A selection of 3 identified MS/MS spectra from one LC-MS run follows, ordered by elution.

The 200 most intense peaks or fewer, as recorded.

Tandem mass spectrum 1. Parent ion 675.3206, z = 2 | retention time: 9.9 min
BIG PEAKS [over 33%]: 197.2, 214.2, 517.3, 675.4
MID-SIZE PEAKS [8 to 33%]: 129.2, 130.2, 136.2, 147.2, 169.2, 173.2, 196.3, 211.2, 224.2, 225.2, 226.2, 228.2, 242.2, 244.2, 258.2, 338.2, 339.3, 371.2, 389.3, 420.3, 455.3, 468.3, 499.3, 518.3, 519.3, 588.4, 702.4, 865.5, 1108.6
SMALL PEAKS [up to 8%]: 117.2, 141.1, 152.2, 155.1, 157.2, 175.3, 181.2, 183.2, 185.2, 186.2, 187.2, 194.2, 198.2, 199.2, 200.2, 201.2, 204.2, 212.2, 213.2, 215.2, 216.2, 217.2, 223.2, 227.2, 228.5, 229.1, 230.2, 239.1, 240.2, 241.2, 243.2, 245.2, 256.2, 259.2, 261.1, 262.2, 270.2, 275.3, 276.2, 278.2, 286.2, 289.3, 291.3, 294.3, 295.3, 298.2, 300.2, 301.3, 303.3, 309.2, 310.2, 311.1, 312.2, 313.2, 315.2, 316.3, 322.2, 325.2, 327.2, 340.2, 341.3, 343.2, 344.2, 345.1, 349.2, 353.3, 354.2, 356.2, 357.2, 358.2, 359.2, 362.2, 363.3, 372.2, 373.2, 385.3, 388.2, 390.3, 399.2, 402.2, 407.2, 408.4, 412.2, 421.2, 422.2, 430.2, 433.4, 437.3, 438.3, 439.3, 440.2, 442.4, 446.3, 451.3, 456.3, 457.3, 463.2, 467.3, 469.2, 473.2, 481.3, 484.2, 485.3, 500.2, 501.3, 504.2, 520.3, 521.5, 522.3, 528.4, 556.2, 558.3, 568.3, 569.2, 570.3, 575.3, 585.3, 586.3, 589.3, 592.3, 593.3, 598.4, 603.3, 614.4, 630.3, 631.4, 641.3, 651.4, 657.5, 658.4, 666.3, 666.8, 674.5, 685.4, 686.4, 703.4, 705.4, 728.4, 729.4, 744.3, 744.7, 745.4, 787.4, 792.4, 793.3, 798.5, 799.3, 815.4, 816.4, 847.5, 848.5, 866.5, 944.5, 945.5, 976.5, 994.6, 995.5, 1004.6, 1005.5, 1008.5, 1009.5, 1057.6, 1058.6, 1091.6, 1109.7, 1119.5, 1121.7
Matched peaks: y1 147.2; y2 276.2; y3 363.3; y4 420.3; y5 517.3; y6 588.4; y7 702.4; y8 865.5; y9 994.6; y10 1108.6; b2 242.2; b3 356.2; b4 485.3; y1-H2O 129.2; y2-H2O 258.2; y4-H2O 402.2; y5-H2O 499.3; y6-H2O 570.3; y8-NH3 848.5; y9-H2O 976.5; b2-H2O 224.2; b3-H2O 338.2; b3-NH3 339.3; b4-H2O 467.3; b4-NH3 468.3; b7-H2O 815.4; a2 214.2; imm. Y 136.2; y4 iso1 421.2; b4-NH3 iso1 469.2; y5 iso1 518.3; y6 iso1 589.3; y7 iso1 703.4; y8 iso1 866.5; y9 iso1 995.5; y10 iso1 1109.7
Candidate: QINEYNAPGSEK
How sure: confident
From protein: Chromatin-remodeling complex ATPase chain Iswi (412742, A0A7M7GXG6)

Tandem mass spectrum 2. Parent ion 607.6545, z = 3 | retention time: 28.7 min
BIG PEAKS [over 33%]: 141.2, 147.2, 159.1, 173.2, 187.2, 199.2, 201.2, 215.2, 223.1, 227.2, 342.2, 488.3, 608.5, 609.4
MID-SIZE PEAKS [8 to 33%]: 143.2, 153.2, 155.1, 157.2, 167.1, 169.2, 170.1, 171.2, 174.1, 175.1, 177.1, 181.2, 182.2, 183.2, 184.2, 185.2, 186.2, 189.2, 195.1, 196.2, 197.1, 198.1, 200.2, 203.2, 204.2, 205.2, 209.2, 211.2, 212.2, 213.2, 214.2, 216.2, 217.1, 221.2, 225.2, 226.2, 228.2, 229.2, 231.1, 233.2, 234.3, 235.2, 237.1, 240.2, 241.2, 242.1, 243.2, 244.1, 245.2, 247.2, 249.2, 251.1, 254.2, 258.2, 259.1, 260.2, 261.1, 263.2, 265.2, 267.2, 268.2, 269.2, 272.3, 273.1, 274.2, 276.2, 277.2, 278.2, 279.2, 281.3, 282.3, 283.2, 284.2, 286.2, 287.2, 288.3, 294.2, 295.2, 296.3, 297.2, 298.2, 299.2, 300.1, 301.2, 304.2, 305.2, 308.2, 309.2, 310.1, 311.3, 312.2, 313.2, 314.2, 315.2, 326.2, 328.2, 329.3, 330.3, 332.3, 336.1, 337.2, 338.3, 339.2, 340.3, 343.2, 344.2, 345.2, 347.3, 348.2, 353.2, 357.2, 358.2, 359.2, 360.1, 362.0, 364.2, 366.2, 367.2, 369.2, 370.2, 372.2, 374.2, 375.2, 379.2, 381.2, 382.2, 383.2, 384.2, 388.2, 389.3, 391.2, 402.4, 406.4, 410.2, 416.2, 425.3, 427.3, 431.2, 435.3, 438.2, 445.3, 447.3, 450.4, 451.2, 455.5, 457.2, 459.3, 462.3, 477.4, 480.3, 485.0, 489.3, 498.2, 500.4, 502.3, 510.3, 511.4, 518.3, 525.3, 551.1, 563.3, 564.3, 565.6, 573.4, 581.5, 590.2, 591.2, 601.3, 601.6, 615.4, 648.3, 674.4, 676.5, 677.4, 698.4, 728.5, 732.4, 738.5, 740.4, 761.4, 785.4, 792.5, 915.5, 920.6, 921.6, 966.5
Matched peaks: y1 147.2; y2 204.2; y3 305.2; y4 402.4; y5 459.3; y7 573.4; y8 674.4; b2 195.1; b4 337.2; b4^2+ 169.2; b5 450.4; b6 563.3; b7 676.5; b9 920.6
Candidate: HGAALLIDEVQTGGGPTGK
How sure: confident
From protein: (S)-3-amino-2-methylpropionate transaminase (LOC408955, A0A7M7R6J8)

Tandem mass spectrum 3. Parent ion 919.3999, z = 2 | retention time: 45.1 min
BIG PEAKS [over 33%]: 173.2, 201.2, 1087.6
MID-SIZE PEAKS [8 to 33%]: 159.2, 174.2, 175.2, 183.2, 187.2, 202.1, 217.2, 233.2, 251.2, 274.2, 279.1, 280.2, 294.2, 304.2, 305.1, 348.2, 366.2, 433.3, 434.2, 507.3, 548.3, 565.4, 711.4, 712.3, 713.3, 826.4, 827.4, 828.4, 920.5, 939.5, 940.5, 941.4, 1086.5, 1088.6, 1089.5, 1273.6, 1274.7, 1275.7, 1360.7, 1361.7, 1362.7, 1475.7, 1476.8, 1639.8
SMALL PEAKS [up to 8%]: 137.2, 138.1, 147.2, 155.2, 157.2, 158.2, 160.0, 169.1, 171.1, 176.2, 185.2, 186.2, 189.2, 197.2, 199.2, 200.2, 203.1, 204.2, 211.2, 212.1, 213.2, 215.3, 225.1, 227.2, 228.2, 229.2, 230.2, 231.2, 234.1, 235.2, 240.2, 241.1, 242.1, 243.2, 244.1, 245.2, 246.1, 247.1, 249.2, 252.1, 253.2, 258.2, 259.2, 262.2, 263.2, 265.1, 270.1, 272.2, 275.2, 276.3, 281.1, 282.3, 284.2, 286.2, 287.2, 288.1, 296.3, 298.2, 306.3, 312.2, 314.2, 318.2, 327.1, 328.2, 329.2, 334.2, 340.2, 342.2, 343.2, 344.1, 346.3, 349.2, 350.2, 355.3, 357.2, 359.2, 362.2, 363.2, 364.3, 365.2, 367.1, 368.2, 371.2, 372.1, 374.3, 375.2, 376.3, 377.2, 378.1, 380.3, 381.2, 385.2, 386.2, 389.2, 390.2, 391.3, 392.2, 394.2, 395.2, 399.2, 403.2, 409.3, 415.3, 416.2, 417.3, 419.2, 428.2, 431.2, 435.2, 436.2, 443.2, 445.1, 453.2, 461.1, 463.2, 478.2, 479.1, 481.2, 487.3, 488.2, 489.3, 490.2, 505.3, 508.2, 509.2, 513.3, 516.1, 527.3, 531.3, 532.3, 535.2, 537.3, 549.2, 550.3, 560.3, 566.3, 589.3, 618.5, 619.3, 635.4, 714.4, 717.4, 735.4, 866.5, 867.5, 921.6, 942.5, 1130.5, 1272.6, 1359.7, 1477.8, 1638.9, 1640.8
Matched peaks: y1 175.2; y2 304.2; y3 433.3; y5 711.4; y6 826.4; y7 939.5; y8 1086.5; y10 1359.7; b2 201.2; y1-H2O 157.2; y2-H2O 286.2; y2-NH3 287.2; y4-NH3 531.3; b2-H2O 183.2; b3-H2O 346.3; a2 173.2; y4 or b5-H2O 548.3; imm. W 159.2
Candidate: TVYDSWFLDYDEER
How sure: confident
From protein: H/ACA ribonucleoprotein complex subunit 4 (LOC413805, A0A7M7H2M4)

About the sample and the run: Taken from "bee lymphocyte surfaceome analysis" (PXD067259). Sample source (organism): Apis mellifera. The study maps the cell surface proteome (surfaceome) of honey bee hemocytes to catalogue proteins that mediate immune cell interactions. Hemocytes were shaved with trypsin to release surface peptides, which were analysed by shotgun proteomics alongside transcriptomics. Sample conditions: material: hemocytes; extract: cell-surface tryptic shaving peptides. Protein cleavage by trypsin. The instrument was Orbitrap Exploris 240, and the fragmentation method was HCD. Expect fragment mass errors of up to 0.5 m/z.